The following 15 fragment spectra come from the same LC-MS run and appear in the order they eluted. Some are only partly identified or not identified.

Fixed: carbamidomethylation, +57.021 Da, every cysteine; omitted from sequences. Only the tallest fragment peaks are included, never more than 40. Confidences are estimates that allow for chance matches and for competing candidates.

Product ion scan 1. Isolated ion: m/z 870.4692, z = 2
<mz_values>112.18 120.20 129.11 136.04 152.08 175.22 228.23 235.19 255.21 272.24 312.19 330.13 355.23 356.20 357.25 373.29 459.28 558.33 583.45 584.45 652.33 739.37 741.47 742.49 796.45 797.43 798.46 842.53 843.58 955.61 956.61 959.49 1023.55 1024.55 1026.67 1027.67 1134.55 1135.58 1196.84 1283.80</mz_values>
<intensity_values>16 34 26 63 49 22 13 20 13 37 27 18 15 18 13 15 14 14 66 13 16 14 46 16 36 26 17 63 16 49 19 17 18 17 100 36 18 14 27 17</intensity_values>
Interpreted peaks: 175.22 [y1]; 272.24 [y2]; 373.29 [y3]; 583.45 [y5]; 741.47 [y7]; 842.53 [y8]; 955.61 [y9]; 1026.67 [y10]; 1196.84 [y12]; 1283.80 [y13]; 129.11 [b2]; 228.23 [b3]; 255.21 [y2-NH3]; 355.23 [y3-H2O]; 356.20 [y3-NH3]; 584.45 [y5 iso1]; 742.49 [y7 iso1]; 843.58 [y8 iso1]; 956.61 [y9 iso1]; 1027.67 [y10 iso1]
Peptide: AGVN(+0.98)GGSGIALTGTPITPR
Certainty: 40%
Neutral mass: 1738.924 Da

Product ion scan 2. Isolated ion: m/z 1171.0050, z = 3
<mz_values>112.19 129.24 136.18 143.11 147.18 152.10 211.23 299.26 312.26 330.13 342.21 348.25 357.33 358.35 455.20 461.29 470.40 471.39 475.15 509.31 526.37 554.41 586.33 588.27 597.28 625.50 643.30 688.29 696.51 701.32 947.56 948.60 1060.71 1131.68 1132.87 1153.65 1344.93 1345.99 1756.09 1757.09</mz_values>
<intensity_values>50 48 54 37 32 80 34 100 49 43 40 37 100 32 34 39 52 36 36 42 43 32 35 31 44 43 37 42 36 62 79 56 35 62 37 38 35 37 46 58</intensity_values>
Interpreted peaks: 147.18 [y1]; 152.10 [y2++]; 357.33 [y6++]; 947.56 [y8]; 1060.71 [y9]; 475.15 [b4]; 136.18 [Y immonium]
Peptide: TIIM(+15.99)QWFMYGGGVLGLGLLLGLVLPHLIPSRK via the M+2 peak
Certainty: 75%
Not ruled out: TIIMQWFM(+15.99)YGGGVLGLGLLLGLVLPHLIPSRK via the M+2 peak - 5%
These differ only in where the modification sits.
Neutral mass: 3509.993 Da (M+2 peak)

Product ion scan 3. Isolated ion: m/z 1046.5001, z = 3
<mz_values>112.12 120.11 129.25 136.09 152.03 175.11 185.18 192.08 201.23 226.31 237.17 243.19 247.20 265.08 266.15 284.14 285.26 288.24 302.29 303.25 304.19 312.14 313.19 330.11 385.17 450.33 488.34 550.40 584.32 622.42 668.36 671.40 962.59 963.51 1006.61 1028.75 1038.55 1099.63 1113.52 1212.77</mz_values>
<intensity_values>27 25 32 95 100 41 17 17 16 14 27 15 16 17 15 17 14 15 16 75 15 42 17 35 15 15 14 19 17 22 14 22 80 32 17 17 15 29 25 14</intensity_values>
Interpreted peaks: 175.11 [y1]; 303.25 [y2]; 622.42 [y5]; 312.14 [y5++]; 962.59 [y9]; 1099.63 [y10]; 550.40 [y10++]; 1212.77 [y11]; 1113.52 [y21++]; 265.08 [b2]; 584.32 [b5]; 247.20 [b2-H2O]; 237.17 [a2]; 671.40 [y12++ or y19+++]; 120.11 [F immonium]; 136.09 [Y immonium]
Peptide: YTFDGETVTLSPSQGVNQ(+0.98)LHGGPEGFDKR
Certainty: 35%
Not ruled out: YTFDGETVTLSPSQGVN(+0.98)QLHGGPEGFDKR - 30%; YTFDGETVTLSPSQ(+0.98)GVNQLHGGPEGFDKR - 15%; YTFDGETVTLSPSQGVNQLHGGPEGFDKR via the M+1 peak - 5%
Taxon: Escherichia coli; Neutral mass: 3136.478 Da

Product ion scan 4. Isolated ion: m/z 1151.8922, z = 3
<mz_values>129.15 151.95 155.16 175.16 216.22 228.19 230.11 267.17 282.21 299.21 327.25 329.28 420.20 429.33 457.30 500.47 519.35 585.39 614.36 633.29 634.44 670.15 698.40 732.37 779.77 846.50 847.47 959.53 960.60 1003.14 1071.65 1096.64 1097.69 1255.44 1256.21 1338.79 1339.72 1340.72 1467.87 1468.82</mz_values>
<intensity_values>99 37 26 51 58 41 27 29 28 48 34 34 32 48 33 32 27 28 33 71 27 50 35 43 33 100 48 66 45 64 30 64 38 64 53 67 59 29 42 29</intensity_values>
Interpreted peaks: 175.16 [y1]; 420.20 [y3]; 519.35 [y4]; 633.29 [y5]; 732.37 [y6]; 846.50 [y7]; 959.53 [y8]; 1096.64 [y9]; 1338.79 [y12]; 670.15 [y12++]; 1003.14 [y18++]; 1071.65 [y19++]; 1255.44 [y22++]; 230.11 [b2]; 457.30 [b4]; 585.39 [b6]; 698.40 [b7]; 327.25 [b3-NH3]; 1467.87 [b27++ or y13]; 634.44 [y5 iso1]; 847.47 [y7 iso1]; 960.60 [y8 iso1]; 1097.69 [y9 iso1]; 1339.72 [y12 iso1]
Peptide: KTNLAGLMDGYFHHEASIEGGQHLNVNVMNR via the M+1 peak
Certainty: 80%
Neutral mass: 3452.655 Da (M+1 peak)

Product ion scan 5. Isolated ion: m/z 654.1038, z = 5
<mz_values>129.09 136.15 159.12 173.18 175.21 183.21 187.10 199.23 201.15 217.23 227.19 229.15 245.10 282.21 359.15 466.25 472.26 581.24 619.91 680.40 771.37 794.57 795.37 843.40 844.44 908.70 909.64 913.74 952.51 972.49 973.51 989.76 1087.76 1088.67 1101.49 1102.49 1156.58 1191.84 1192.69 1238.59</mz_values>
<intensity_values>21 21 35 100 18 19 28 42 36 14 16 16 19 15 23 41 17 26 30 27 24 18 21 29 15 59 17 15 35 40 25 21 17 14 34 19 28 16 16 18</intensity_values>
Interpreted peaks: 175.21 [y1]; 466.25 [y3]; 581.24 [y4]; 680.40 [y5]; 843.40 [y6]; 972.49 [y7]; 1101.49 [y8]; 1238.59 [y9]; 619.91 [y9++]; 908.70 [y14++]; 1087.76 [y17++]; 1191.84 [y19++]; 913.74 [y22+++]; 989.76 [y24+++]; 187.10 [b2]; 282.21 [b3-H2O]; 159.12 [a2]; 771.37 [b7 or y18+++]; 136.15 [Y immonium]; 844.44 [y6 iso1]; 973.51 [y7 iso1]; 1102.49 [y8 iso1]
Peptide: VSILDENIAHDDKPGLYFHEEYVDMCR via the M+1 peak
Certainty: 50%
Not ruled out: VSILDEN(+0.98)IAHDDKPGLYFHEEYVDMCR - 35%
Taxon: Escherichia coli; Neutral mass: 3265.483 Da (M+1 peak)

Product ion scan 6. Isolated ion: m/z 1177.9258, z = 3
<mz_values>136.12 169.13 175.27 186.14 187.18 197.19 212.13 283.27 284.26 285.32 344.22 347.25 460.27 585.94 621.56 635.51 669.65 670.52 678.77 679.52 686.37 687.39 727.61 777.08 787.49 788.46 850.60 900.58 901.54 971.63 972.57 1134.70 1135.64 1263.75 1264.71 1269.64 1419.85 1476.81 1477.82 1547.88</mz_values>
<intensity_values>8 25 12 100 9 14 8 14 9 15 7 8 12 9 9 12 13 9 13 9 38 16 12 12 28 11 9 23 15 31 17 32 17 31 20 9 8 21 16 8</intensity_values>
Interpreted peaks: 175.27 [y1]; 460.27 [y3]; 197.19 [b2]; 585.94 [b11++]; 169.13 [a2]
Peptide: VPDDM(+15.99)AIAGFHGHDIGQVMEPRLASVLTPRER via the M+1 peak
Certainty: 25%
Not ruled out: VPDDMAIAGFHGHDIGQVM(+15.99)EPRLASVLTPRER via the M+1 peak - 20%; ASGAGGQHVNRTESAVRITHIPTGIVTQCQNDR via the M+1 peak - 5%
Neutral mass: 3530.756 Da (M+1 peak)

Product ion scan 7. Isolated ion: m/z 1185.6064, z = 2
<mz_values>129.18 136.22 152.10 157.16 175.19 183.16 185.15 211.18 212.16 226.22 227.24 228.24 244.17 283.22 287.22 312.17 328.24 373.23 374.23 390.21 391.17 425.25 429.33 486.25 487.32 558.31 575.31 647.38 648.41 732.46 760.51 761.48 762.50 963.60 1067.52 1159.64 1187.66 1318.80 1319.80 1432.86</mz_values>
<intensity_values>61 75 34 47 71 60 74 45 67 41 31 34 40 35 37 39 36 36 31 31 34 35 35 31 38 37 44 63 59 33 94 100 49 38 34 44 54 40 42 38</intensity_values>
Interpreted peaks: none made
Peptide: unassigned
Neutral mass: 2369.198 Da

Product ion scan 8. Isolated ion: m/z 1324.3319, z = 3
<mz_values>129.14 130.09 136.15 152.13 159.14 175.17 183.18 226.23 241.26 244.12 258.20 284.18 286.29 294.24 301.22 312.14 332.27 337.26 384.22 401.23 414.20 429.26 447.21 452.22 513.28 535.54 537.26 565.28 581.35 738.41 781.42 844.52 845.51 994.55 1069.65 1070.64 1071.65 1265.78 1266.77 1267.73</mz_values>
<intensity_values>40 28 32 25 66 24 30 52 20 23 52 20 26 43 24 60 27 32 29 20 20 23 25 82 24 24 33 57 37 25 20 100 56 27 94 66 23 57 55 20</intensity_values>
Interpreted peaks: 332.27 [y3]; 844.52 [y8]; 1069.65 [y10]; 535.54 [y10++]; 1265.78 [y12]; 286.29 [b2]; 401.23 [b3]; 129.14 [y1-H2O]; 414.20 [y4-NH3]; 384.22 [b3-NH3]; 258.20 [a2]; 136.15 [Y immonium]; 159.14 [W immonium]; 845.51 [y8 iso1]; 1070.64 [y10 iso1]; 1266.77 [y12 iso1]
Peptide: WVDPSFDQSKYDSIVWNPITYYPVPKPSTQVGQK via the M+1 peak
Certainty: 55%
Neutral mass: 3969.974 Da (M+1 peak)

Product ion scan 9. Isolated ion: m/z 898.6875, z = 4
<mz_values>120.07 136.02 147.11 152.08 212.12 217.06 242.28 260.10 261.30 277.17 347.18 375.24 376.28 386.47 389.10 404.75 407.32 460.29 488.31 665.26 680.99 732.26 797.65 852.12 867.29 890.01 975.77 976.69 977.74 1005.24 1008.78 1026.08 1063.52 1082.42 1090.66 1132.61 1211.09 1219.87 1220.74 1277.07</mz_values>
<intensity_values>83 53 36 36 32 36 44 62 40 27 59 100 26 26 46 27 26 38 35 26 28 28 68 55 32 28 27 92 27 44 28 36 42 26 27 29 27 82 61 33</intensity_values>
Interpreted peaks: 147.11 [y1]; 665.26 [y5]; 867.29 [y7]; 1005.24 [y17++]; 1219.87 [y21++]; 975.77 [y26+++]; 407.32 [b4]; 976.69 [b27+++]; 389.10 [b4-H2O]; 260.10 [y2 or b3]; 120.07 [F immonium]; 136.02 [Y immonium]
Peptide: N(+0.98)GSFLFPGGYIENADLSSYRPITSHSDEYLIK
Certainty: 35%
Neutral mass: 3590.721 Da

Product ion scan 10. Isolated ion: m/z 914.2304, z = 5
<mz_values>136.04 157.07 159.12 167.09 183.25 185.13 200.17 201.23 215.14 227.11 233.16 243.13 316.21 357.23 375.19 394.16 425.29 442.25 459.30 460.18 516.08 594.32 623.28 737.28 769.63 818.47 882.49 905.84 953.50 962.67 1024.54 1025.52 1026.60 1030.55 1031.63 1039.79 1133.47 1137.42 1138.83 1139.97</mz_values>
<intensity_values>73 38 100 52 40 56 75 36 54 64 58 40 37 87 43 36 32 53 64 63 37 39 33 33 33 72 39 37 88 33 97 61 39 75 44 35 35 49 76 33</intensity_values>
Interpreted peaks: 623.28 [y5]; 737.28 [y6]; 953.50 [y8]; 1024.54 [y9]; 375.19 [b3]; 243.13 [b2-H2O]; 233.16 [a2]; 136.04 [Y immonium]; 159.12 [W immonium]; 1025.52 [y9 iso1]
Peptide: EMNIADYDAELWQAMEQEKVRQEEHIELIASENYTSPR via the M+1 peak
Certainty: 55%
Neutral mass: 4566.116 Da (M+1 peak)

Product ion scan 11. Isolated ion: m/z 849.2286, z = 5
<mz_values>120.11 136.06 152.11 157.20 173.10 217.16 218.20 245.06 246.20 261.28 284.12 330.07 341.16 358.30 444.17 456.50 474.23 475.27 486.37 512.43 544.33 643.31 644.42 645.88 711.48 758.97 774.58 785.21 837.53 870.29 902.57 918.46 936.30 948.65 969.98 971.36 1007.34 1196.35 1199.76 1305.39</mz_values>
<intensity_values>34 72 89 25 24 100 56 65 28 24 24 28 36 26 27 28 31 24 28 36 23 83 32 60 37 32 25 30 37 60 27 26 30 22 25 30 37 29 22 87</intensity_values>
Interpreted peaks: 330.07 [y6++]; 645.88 [y11++]; 1305.39 [y22++]; 173.10 [b2]; 444.17 [b5]; 544.33 [y5-NH3]; 284.12 [b3-H2O]; 120.11 [F immonium]; 136.06 [Y immonium]
Peptide: ATEAAVSEEFGLAPFLPDQIHFVHSQ(+0.98)ELLSRYPDLDAK
Certainty: 15%
Not ruled out: ATEAAVSEEFGLAPFLPDQ(+0.98)IHFVHSQELLSRYPDLDAK - 10%; ATEAAVSEEFGLAPFLPDQIHFVHSQELLSRYPDLDAK via the M+1 peak - 10%
Neutral mass: 4241.107 Da

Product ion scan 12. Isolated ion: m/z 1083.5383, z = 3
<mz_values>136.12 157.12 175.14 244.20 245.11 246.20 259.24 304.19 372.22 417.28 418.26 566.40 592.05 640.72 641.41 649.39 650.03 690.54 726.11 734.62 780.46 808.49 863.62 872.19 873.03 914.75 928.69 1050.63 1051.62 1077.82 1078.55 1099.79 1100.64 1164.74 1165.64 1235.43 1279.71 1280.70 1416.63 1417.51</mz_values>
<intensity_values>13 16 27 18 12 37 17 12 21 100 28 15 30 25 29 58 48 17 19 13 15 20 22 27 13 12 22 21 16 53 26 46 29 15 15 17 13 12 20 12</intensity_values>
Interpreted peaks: 175.14 [y1]; 246.20 [y2]; 417.28 [y4]; 808.49 [y7]; 1279.71 [y11]; 304.19 [b2]; 780.46 [b6]; 592.05 [b9++]; 649.39 [b10++]; 734.62 [b12++]; 872.19 [b14++]; 928.69 [b15++]; 1099.79 [b18++]; 1416.63 [b23++]; 157.12 [y1-H2O]; 1050.63 [y9 or b8-NH3]; 136.12 [Y immonium]; 418.26 [y4 iso1]; 1280.70 [y11 iso1]
Peptide: RFPLHEMRDDVAFQIINDELYLDGNAR via the M+1 peak
Certainty: 65%
Not ruled out: RFPLHEMRDDVAFQIIN(+0.98)DELYLDGNAR - 15%; RFPLHEMRDDVAFQ(+0.98)IINDELYLDGNAR - 5%
Neutral mass: 3247.593 Da (M+1 peak)

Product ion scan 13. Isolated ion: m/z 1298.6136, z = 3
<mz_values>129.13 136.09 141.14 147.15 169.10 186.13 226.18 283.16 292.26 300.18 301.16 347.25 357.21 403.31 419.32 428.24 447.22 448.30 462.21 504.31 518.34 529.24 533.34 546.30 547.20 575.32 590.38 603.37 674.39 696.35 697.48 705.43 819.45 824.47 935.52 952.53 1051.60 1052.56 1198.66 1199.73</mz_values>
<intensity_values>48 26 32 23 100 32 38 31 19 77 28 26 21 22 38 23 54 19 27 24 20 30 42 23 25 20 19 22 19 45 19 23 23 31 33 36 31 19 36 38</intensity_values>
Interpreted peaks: 147.15 [y1]; 347.25 [y3]; 462.21 [y4]; 533.34 [y5]; 696.35 [y6]; 824.47 [y7]; 952.53 [y8]; 1051.60 [y9]; 1198.66 [y10]; 603.37 [b6]; 935.52 [y8-NH3]; 226.18 [a3]; 428.24 [a5]; 575.32 [a6]; 674.39 [a7]; 129.13 [a2 or y1-H2O]; 136.09 [Y immonium]; 697.48 [y6 iso1]; 1052.56 [y9 iso1]
Peptide: GVPAMFVN(+0.98)GKYQLNPQGMDTSNMDVFVQQYADTVK
Certainty: 50%
Not ruled out: GVPAMFVNGKYQLN(+0.98)PQGMDTSNMDVFVQQYADTVK - 10%; GVPAMFVNGKYQLNPQGMDTSN(+0.98)MDVFVQQYADTVK - 10%; GVPAMFVNGKYQLNPQGMDTSNMDVFVQQYADTVK via the M+1 peak - 10%
Deamidation and a 13C precursor both add about 1 Da.
Taxon: Escherichia coli; Neutral mass: 3892.819 Da

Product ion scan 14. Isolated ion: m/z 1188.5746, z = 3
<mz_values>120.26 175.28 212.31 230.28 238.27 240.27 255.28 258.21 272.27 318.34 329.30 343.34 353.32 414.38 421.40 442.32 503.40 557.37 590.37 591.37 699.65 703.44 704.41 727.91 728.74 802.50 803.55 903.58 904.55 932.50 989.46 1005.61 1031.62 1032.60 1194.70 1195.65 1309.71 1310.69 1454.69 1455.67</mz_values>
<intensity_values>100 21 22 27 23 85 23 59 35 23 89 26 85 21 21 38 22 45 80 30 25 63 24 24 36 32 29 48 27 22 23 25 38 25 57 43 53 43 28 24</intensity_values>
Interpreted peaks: 175.28 [y1]; 272.27 [y2]; 343.34 [y3]; 590.37 [y5]; 703.44 [y6]; 802.50 [y7]; 903.58 [y8]; 1031.62 [y9]; 1194.70 [y10]; 1309.71 [y11]; 932.50 [y16++]; 240.27 [b2]; 353.32 [b3]; 1005.61 [b9]; 699.65 [b12++]; 1454.69 [b13]; 727.91 [b13++]; 255.28 [y2-NH3]; 212.31 [a2]; 503.40 [y4 or b9++]; 120.26 [F immonium]; 591.37 [y5 iso1]; 704.41 [y6 iso1]; 904.55 [y8 iso1]; 1032.60 [y9 iso1]; 1195.65 [y10 iso1]; 1310.69 [y11 iso1]; 1455.67 [b13 iso1]
Peptide: (+26.02)-VNLIGEHTDYNDGFVLPCAIDYQTVISCAPR
Certainty: 80%
Neutral mass: 3562.702 Da

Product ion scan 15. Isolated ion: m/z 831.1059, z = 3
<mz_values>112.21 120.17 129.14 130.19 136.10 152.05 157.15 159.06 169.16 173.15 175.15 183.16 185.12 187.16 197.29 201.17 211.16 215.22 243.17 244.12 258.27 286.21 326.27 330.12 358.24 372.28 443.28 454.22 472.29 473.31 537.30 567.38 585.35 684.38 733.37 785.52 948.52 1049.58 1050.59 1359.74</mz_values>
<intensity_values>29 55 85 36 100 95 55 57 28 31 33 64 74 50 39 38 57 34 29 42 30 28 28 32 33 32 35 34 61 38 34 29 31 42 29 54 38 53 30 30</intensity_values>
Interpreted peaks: 175.15 [y1]; 537.30 [y5]; 684.38 [y6]; 785.52 [y7]; 948.52 [y8]; 1049.58 [y9]; 185.12 [b2]; 286.21 [b3]; 258.27 [a3]; 157.15 [a2 or y1-H2O]; 120.17 [F immonium]; 136.10 [Y immonium]; 1050.59 [y9 iso1]
Peptide: AITIEELAQYPLVTYTFGFTGR via the M+1 peak
Certainty: 90%
Calculated mass: 2489.2842 Da; Bond coverage: 8 of 21; Taxon: Escherichia coli; Neutral mass: 2490.296 Da (M+1 peak)

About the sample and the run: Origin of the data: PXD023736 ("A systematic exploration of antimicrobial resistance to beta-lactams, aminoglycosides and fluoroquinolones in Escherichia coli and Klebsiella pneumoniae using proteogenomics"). The sample was sourced from Escherichia coli. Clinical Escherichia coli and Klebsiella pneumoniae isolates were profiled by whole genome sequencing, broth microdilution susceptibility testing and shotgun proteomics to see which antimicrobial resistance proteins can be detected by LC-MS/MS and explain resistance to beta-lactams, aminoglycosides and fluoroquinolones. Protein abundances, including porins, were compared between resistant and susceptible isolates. Sample details: material: cell pellet; medium: Mueller-Hinton II broth; time: overnight culture. Proteins were proteolysed with trypsin. MS2 spectra: HCD, acquired on Orbitrap Fusion Lumos. Fragment masses are of low resolution, good to about 0.5 m/z.